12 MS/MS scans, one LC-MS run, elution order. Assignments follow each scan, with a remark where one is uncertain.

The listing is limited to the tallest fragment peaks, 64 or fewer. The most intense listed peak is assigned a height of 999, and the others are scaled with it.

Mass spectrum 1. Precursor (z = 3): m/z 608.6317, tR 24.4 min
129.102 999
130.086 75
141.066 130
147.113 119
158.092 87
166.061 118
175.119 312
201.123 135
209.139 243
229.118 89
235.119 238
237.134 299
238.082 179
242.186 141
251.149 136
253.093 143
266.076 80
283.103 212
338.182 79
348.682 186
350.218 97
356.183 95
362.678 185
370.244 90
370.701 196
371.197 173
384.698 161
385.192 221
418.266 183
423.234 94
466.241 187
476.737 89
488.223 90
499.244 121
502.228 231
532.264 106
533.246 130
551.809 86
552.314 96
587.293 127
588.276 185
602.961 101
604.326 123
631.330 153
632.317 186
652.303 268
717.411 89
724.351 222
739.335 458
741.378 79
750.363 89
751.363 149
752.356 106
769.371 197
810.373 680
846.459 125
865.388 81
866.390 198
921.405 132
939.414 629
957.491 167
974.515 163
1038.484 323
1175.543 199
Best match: (+57.02)-QNLHVHVEASGEQYR
ID confidence: 30%
Other possibilities: QNLH(+57.02)VHVEASGEQYR [15%]; something else [55%]
Localization is not certain.
Precursor neutral mass: 1822.873 Da
Fragment assignments for the first candidate: 158.092: a1 | 175.119: y1 | 201.123: VE-CO internal | 209.139: HV-CO internal | 229.118: VE internal | 237.134: HV internal | 251.149: LH internal | 283.103: b2-NH3 | 338.182: y2 | 350.218: LHV internal | 384.698: b6-H2O 2+ | 385.192: b6-NH3 2+ | 466.241: y3 | 499.244: b8-NH3 2+ | 532.264: b4-H2O | 533.246: b4-NH3 | 588.276: y10 2+ | 602.961: p-NH3 3+ | 631.330: b5-H2O | 632.317: b5-NH3 | 652.303: y5 | 739.335: y6 | 769.371: b6-NH3 | 810.373: y7 | 921.405: y8-H2O | 939.414: y8 | 1038.484: y9 | 1175.543: y10

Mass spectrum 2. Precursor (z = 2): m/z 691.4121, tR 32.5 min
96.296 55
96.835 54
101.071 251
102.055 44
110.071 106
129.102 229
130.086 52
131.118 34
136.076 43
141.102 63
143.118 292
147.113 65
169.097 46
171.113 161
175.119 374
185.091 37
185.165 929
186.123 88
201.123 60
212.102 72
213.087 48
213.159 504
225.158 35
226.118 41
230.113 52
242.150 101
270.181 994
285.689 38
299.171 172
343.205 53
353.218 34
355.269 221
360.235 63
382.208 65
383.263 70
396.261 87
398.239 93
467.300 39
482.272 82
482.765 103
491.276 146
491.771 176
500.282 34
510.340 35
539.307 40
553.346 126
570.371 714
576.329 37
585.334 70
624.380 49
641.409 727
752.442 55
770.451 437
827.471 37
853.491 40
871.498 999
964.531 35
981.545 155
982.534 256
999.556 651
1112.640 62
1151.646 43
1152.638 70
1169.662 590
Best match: IVGLQTEAPLK(+57.02)R
ID confidence: 90%
Calculated mass: 1380.8089 Da | Backbone bonds with an ion: 9 of 11 | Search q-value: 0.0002 | Protein match: Formate acetyltransferase 1 (pflB, P09373) | Taxon: Escherichia coli | Precursor neutral mass: 1380.810 Da | Residues whose order the peaks leave open: I1-V2, P9-L10
Fragment assignments: 101.071: immonium Q | 102.055: immonium E | 141.102: AP-CO internal | 143.118: GL-CO internal | 169.097: AP internal | 171.113: GL internal | 175.119: y1 | 185.165: a2 | 212.102: QT-H2O internal | 213.159: b2 | 230.113: QT internal | 242.150: LQ internal | 270.181: b3 | 299.171: GLQ internal | 343.205: y2-NH3 | 355.269: a4 | 360.235: y2 | 383.263: b4 | 396.261: PLK(+57.02) internal | 398.239: VGLQ internal | 467.300: APLK(+57.02) internal | 491.276: y8-H2O 2+ | 491.771: y8-NH3 2+ | 500.282: y8 2+ | 553.346: y4-NH3 | 570.371: y4 | 576.329: y10-H2O 2+ | 585.334: y10 2+ | 624.380: y5-NH3 | 641.409: y5 | 752.442: y6-H2O | 770.451: y6 | 853.491: y7-H2O | 871.498: y7 | 981.545: y8-H2O | 982.534: y8-NH3 | 999.556: y8 | 1112.640: y9 | 1151.646: y10-H2O | 1152.638: y10-NH3 | 1169.662: y10

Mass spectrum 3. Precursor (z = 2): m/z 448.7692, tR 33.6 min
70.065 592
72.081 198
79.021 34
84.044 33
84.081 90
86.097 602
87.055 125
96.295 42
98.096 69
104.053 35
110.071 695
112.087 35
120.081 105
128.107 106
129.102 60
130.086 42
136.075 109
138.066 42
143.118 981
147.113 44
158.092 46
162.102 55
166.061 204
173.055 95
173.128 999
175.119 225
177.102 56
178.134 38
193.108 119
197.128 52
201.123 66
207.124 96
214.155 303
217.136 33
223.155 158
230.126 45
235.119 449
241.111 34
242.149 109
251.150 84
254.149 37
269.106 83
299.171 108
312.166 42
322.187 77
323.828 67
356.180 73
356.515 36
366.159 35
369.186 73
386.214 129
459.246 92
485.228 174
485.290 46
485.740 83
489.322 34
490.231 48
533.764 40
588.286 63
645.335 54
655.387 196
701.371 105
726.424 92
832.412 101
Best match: (+57.02)-LAGLVGPGR
ID confidence: 75%
Other possibilities: something else [25%]
Precursor neutral mass: 895.524 Da
Fragment assignments: 70.065: immonium P | 72.081: immonium V | 86.097: immonium L/I | 112.087: immonium R-NH3 | 143.118: a1 | 158.092: y1-NH3 | 175.119: y1 | 214.155: a2 | 242.149: b2 | 254.149: VGP internal | 299.171: b3 | 312.166: y3-NH3 | 369.186: y4-NH3 | 386.214: y4 | 655.387: y7 | 726.424: y8

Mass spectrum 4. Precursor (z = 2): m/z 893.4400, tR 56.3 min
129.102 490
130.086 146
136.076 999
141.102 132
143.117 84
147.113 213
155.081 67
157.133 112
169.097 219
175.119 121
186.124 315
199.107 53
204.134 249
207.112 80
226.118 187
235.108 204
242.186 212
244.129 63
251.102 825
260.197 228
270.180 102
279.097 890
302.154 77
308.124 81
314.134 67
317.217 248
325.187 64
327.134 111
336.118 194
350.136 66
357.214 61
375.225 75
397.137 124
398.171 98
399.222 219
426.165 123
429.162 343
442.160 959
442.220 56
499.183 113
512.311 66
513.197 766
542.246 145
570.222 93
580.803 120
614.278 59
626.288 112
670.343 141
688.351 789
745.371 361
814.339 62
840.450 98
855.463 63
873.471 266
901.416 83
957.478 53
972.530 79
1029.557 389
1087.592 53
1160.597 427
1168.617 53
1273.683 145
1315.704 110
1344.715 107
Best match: DYYAIMGVK(+57.02)PTDDLK
ID confidence: 70%
Other possibilities: something else [30%]
Precursor neutral mass: 1784.865 Da
Fragment assignments: 129.102: y1-H2O | 130.086: y1-NH3 | 136.076: immonium Y | 147.113: y1 | 199.107: PT internal | 207.112: YA-CO internal | 235.108: YA internal | 242.186: y2-H2O | 251.102: a2 | 260.197: y2 | 279.097: b2 | 302.154: IMG internal | 314.134: PTD internal | 327.134: YY internal | 357.214: y3-H2O | 375.225: y3 | 398.171: YYA internal | 429.162: PTDD internal | 442.160: b3 | 513.197: b4 | 542.246: PTDDL internal | 580.803: y10 2+ | 626.288: b5 | 670.343: y6-H2O | 688.351: y6 | 814.339: b7 | 855.463: y7-H2O | 873.471: y7 | 972.530: y8 | 1029.557: y9 | 1160.597: y10 | 1273.683: y11 | 1344.715: y12

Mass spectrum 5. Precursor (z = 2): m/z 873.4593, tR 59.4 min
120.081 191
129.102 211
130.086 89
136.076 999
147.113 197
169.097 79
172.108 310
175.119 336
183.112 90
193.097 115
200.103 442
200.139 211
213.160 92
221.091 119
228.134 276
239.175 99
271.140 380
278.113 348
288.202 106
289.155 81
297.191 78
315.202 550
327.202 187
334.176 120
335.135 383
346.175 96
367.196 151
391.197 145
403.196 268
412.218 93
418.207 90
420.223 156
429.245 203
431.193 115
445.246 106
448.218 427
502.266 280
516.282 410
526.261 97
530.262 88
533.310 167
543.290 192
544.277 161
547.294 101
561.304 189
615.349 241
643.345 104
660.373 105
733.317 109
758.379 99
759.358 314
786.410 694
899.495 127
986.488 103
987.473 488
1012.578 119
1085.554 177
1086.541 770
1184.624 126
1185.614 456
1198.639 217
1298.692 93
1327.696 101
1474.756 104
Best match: LGYNLVVLDSQ(+0.98)NNPAK
ID confidence: 65%
Other possibilities: LGYNLVVLDSQN(+0.98)NPAK [30%]
Localization is not certain.
Protein match: Ribose import binding protein RbsB (rbsB, P02925) | Taxon: Escherichia coli | Precursor neutral mass: 1744.904 Da
Fragment assignments for the first candidate: 129.102: y1-H2O | 130.086: y1-NH3 | 136.076: immonium Y | 147.113: y1 | 169.097: PA internal | 193.097: GY-CO internal | 200.139: y2-H2O | 213.160: LV internal | 221.091: GY internal | 228.134: NL internal | 278.113: YN internal | 297.191: y3-H2O | 315.202: y3 | 327.202: NLV internal | 334.176: b3 | 335.135: GYN internal | 391.197: YNL internal | 412.218: y4-NH3 | 420.223: a4 | 429.245: y4 | 431.193: b4-NH3 | 448.218: b4 | 526.261: y5-NH3 | 533.310: a5 | 543.290: y5 | 544.277: b5-NH3 | 561.304: b5 | 643.345: b6-NH3 | 660.373: b6 | 759.358: y7 | 987.473: y9 | 1086.541: y10 | 1185.614: y11 | 1298.692: y12

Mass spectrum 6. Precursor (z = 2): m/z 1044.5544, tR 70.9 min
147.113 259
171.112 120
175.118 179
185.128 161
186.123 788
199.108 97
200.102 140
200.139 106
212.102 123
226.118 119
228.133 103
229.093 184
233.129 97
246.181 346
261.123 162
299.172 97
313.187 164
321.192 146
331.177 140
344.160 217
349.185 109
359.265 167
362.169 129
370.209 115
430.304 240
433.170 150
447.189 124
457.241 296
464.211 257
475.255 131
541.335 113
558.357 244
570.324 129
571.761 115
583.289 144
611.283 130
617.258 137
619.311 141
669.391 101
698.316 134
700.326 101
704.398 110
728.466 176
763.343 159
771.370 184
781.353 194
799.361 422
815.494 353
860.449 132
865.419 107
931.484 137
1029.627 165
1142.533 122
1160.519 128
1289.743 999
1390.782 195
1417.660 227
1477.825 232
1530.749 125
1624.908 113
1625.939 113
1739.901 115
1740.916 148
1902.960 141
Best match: (+57.02)-KYDFSTPYTISGIQALVK
ID confidence: 90%
Calculated mass: 2087.0939 Da | Backbone bonds with an ion: 16 of 17 | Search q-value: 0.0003 | Protein match: L-cystine-binding protein TcyJ (tcyJ, P0AEM9) | Taxon: Escherichia coli | Precursor neutral mass: 2087.094 Da | Residues whose order the peaks leave open: P7-Y8
Fragment assignments: 147.113: y1 | 171.112: GI internal | 185.128: AL internal | 186.123: b1 | 199.108: TP internal | 200.102: QA internal | 233.129: PY-CO internal | 246.181: y2 | 261.123: PY internal | 299.172: GIQ internal | 313.187: IQA internal | 321.192: a2 | 331.177: b2-H2O | 344.160: TPY-H2O internal | 349.185: b2 | 359.265: y3 | 362.169: TPY internal | 370.209: GIQA internal | 430.304: y4 | 447.189: b3-NH3 | 464.211: b3 | 475.255: PYTI internal | 541.335: y5-NH3 | 558.357: y5 | 571.761: b9-H2O 2+ | 583.289: a4 | 611.283: b4 | 619.311: PYTISG internal | 698.316: b5 | 700.326: b12-H2O 2+ | 728.466: y7 | 771.370: a6 | 781.353: b6-H2O | 799.361: b6 | 815.494: y8 | 865.419: b15 2+ | 1029.627: y10 | 1142.533: b9-H2O | 1160.519: b9 | 1289.743: y12 | 1390.782: y13 | 1417.660: b12 | 1477.825: y14 | 1530.749: b13 | 1624.908: y15 | 1739.901: y16 | 1740.916: y16 isotope | 1902.960: y17

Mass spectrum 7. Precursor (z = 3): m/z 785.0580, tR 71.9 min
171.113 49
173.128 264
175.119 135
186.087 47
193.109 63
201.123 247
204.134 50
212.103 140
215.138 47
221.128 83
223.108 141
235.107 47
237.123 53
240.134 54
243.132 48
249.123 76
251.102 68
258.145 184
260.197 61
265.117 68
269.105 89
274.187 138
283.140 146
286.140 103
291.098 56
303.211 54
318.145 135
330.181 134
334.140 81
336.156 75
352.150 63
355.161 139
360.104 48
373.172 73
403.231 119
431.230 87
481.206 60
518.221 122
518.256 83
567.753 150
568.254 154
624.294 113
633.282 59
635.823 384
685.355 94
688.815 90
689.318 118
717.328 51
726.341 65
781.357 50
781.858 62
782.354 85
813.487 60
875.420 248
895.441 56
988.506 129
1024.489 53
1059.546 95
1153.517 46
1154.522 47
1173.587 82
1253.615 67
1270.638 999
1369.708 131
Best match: DGISYTFSIVPNALGK(+57.02)DDEVR
ID confidence: 70%
Other possibilities: something else [30%]
Precursor neutral mass: 2352.152 Da
Fragment assignments: 171.113: GI internal | 173.128: IS-CO internal | 175.119: y1 | 186.087: NA internal | 201.123: IS internal | 212.103: PN internal | 221.128: TF-CO internal | 223.108: SY-CO internal | 235.107: FS internal | 237.123: YT-CO internal | 249.123: TF internal | 251.102: SY internal | 258.145: a3 | 265.117: YT internal | 274.187: y2 | 283.140: PNA internal | 286.140: b3 | 318.145: TFS-H2O internal | 334.140: SYT-H2O internal | 336.156: TFS internal | 352.150: SYT internal | 355.161: b4-H2O | 360.104: DDE internal | 373.172: b4 | 403.231: y3 | 518.221: b5-H2O | 518.256: y4 | 633.282: y5 | 635.823: y11 2+ | 685.355: y12 2+ | 875.420: y7 | 988.506: y8 | 1059.546: y9 | 1173.587: y10 | 1253.615: y11-NH3 | 1270.638: y11 | 1369.708: y12

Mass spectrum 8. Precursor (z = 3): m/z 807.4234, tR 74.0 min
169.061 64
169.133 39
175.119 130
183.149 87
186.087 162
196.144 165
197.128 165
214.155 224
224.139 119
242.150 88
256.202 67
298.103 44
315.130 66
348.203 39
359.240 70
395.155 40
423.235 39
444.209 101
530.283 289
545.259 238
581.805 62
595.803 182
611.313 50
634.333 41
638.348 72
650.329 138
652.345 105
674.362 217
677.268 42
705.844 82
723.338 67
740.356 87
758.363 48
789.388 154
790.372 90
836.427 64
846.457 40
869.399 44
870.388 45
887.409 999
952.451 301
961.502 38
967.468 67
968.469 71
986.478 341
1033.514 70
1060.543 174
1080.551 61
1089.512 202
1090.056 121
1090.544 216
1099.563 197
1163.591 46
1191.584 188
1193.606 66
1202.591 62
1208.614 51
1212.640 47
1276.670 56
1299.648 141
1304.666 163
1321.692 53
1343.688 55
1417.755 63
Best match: QLINTVH(+57.02)VDMLIVPLRDEEE
ID confidence: 70%
Other possibilities: something else [30%]
Precursor neutral mass: 2419.248 Da
Fragment assignments: 169.133: VP-CO internal | 197.128: VP internal | 214.155: a2 | 224.139: b2-H2O | 242.150: b2 | 423.235: b7-H2O 2+ | 444.209: y7 2+ | 530.283: b9-H2O 2+ | 595.803: b10-H2O 2+ | 611.313: PLRDE internal | 652.345: b11-H2O 2+ | 677.268: y5 | 740.356: PLRDEE internal | 869.399: y7-H2O | 870.388: y7-NH3 | 887.409: y7 | 968.469: y8-H2O | 986.478: y8 | 1033.514: y17 2+ | 1060.543: b9-NH3 | 1090.056: y18 2+ | 1099.563: y9 | 1191.584: b10-NH3 | 1208.614: b10 | 1212.640: y10 | 1304.666: b11-NH3 | 1321.692: b11 | 1343.688: y11 | 1417.755: b12-NH3

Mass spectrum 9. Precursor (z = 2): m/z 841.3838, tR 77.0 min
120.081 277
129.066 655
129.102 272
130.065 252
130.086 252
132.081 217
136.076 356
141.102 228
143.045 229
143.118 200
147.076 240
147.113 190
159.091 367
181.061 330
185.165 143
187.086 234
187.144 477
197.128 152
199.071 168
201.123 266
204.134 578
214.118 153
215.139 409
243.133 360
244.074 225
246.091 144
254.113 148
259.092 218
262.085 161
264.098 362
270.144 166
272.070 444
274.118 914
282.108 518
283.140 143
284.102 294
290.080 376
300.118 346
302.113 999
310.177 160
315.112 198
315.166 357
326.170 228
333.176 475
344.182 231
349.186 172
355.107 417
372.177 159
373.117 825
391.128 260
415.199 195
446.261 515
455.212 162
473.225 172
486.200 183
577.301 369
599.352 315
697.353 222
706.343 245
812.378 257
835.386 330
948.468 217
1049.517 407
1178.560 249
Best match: EC(+57.02)TLETLEEMLE(+57.02)K
ID confidence: 75%
Other possibilities: something else [25%]
Precursor neutral mass: 1680.753 Da
Fragment assignments: 129.102: y1-H2O | 130.086: y1-NH3 | 147.113: y1 | 262.085: a2 | 272.070: b2-H2O | 290.080: b2 | 315.166: y2-H2O | 326.170: TLE-H2O internal | 333.176: y2 | 344.182: TLE internal | 372.177: LEE internal | 373.117: b3-H2O | 391.128: b3 | 446.261: y3 | 473.225: ETLE internal | 486.200: b4-H2O | 577.301: y4 | 706.343: y5 | 835.386: y6 | 948.468: y7 | 1049.517: y8 | 1178.560: y9

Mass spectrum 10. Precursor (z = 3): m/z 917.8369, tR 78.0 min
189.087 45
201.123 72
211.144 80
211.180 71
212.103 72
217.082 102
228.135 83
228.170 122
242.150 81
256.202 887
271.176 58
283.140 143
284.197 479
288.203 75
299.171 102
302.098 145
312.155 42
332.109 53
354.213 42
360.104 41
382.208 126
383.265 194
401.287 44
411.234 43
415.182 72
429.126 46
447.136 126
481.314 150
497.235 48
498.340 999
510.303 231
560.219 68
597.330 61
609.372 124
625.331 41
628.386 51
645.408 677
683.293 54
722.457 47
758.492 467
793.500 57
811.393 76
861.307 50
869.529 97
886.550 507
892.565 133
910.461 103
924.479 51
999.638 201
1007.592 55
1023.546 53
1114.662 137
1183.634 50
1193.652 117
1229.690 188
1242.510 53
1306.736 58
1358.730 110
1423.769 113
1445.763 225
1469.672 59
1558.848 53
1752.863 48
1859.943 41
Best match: LIVK(+58.01)PNAVNGELSEDDIQLFPLLR
ID confidence: 65%
Other possibilities: something else [35%]
Precursor neutral mass: 2750.489 Da
Fragment assignments: 189.087: SE-CO internal | 201.123: LS internal | 211.144: PL internal | 212.103: PN internal | 217.082: SE internal | 242.150: IQ internal | 271.176: y2-NH3 | 283.140: PNA internal | 288.203: y2 | 332.109: SED internal | 360.104: EDD internal | 382.208: PNAV internal | 401.287: y3 | 447.136: SEDD internal | 481.314: y4-NH3 | 498.340: y4 | 597.330: b11 2+ | 628.386: y5-NH3 | 645.408: y5 | 758.492: y6 | 869.529: y7-NH3 | 886.550: y7 | 924.479: b17-H2O 2+ | 999.638: y8 | 1007.592: b9 | 1114.662: y9 | 1193.652: b11 | 1229.690: y10 | 1306.736: b12 | 1358.730: y11 | 1445.763: y12 | 1558.848: y13 | 1752.863: b16

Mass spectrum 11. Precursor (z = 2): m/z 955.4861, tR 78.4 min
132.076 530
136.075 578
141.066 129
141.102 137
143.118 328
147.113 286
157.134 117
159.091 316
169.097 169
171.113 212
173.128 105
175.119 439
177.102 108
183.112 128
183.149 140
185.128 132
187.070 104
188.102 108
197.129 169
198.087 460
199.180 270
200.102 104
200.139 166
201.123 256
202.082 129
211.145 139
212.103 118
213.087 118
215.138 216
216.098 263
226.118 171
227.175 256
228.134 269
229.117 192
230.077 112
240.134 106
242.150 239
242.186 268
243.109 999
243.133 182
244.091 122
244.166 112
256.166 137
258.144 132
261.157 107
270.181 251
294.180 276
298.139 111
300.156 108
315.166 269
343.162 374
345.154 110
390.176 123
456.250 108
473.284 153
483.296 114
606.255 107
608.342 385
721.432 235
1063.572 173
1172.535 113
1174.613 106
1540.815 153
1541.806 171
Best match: (+57.02)-GQFTDLQDQVISNLFK
ID confidence: 70%
Other possibilities: something else [30%]
Precursor neutral mass: 1908.958 Da
Fragment assignments: 147.113: y1 | 243.109: b2 | 294.180: y2 | 315.166: ISN internal | 343.162: DQV internal | 390.176: b3 | 606.255: b5 | 608.342: y5 | 721.432: y6 | 1063.572: y9 | 1172.535: b10-NH3 | 1174.613: y10-NH3

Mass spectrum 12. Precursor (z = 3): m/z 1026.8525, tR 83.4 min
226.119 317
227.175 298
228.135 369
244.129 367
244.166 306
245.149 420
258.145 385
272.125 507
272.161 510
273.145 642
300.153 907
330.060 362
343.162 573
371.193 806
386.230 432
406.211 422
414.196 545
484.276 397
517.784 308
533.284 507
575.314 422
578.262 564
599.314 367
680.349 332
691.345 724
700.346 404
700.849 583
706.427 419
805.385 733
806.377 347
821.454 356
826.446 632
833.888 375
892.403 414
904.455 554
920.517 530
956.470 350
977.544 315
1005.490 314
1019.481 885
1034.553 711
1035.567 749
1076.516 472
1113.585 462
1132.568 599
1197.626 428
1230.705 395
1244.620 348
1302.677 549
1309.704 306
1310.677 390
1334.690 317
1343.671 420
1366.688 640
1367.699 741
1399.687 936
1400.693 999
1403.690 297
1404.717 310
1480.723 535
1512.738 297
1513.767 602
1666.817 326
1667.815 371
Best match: (+57.02)-VSLIHVDVNYSDLYTGLIDVNLGDMQK
ID confidence: 60%
Other possibilities: something else [40%]
Precursor neutral mass: 3077.536 Da
Fragment assignments: 226.119: b2-H2O | 244.129: b2 | 258.145: y2-NH3 | 272.161: TGL internal | 406.211: y3 | 517.784: b9 2+ | 578.262: y5 | 599.314: b10 2+ | 691.345: y6 | 700.346: b12 2+ | 700.849: b12 2+ isotope | 706.427: b6 | 805.385: y7 | 821.454: b7 | 904.455: y8 | 920.517: b8 | 1019.481: y9 | 1034.553: b9 | 1132.568: y10 | 1197.626: b10 | 1302.677: y12 | 1399.687: b12 | 1400.693: b12 isotope

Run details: Sample species: Escherichia coli. Digestion of the proteins employed trypsin. The spectra come from Q Exactive, and fragmentation was by HCD.